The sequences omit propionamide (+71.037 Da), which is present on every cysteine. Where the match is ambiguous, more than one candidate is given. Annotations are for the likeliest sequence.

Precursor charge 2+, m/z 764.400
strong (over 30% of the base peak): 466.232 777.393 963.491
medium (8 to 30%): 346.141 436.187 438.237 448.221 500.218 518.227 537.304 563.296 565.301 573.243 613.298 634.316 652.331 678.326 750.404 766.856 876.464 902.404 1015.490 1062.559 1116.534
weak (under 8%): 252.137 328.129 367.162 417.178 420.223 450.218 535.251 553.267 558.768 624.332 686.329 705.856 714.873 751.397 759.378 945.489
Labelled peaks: {"internal PTAN[Ammonia-loss]": 367.162, "a5": 438.237, "b5-H2O": 448.221, "y3": 450.218, "b5": 466.232, "a6": 537.304, "internal PTAN[Ammonia-loss]VS": 553.267, "y4": 563.296, "b6": 565.301, "b7-H2O": 634.316, "b7": 652.331, "y5": 678.326, "y13-H2O++": 705.856, "y13++": 714.873, "b8": 751.397, "y6-H2O": 759.378, "y6": 777.393, "y7": 876.464, "y8-H2O": 945.489, "y8": 963.491, "y9": 1062.559}
Peptide: VPTAN[Ammonia-loss]VSVVDLTCR, probability 0.70; alternatively something unlisted, probability 0.30

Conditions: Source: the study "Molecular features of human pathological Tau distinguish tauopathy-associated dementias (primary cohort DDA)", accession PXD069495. Source species: Homo sapiens. Sample conditions: material: cerebral cortex; clinical group: chronic traumatic encephalopathy; extract: sarkosyl-insoluble fraction. The proteins had been digested by trypsin. Data were collected on timsTOF Pro.